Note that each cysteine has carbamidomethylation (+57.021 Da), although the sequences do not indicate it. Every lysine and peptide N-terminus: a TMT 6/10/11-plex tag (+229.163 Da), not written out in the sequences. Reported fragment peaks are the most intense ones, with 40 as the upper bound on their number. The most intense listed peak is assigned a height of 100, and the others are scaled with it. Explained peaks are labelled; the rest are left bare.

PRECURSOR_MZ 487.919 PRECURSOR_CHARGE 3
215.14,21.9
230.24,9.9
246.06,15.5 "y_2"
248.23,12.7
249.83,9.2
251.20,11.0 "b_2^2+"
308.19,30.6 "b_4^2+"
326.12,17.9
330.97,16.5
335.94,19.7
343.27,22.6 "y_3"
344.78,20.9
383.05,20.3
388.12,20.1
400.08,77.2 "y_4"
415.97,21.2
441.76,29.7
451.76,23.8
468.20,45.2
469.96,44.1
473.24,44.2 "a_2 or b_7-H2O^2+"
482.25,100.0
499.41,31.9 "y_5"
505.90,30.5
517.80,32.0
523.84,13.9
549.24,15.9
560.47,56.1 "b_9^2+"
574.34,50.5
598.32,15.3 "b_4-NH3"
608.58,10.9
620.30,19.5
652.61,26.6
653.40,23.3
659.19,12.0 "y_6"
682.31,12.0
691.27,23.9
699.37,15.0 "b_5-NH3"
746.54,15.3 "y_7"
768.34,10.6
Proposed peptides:
1) RDGGTSCVGPAR: 99%
Formula: C55[13C]4H101N20[15N]O20S
Share of listed intensity explained: 33%
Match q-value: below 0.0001
Species: Mus musculus
Observed mass: 1460.735 Da
Residues whose order the peaks leave open: R1-D2, A11-R12

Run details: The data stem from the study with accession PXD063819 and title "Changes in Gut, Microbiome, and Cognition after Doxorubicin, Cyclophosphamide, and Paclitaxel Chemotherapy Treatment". The specimen is from Mus musculus. Mice were treated with chemotherapy (doxorubicin, cyclophosphamide and paclitaxel) to relate intestinal inflammation, gut microbiome changes and cognitive changes. Proteins were quantified in one TMT multiplex combining treated and control samples, split into basic-pH super-fractions. Enzymatic digestion was performed using trypsin. MS used: Orbitrap Eclipse. Fragment m/z values are accurate only to about 0.5.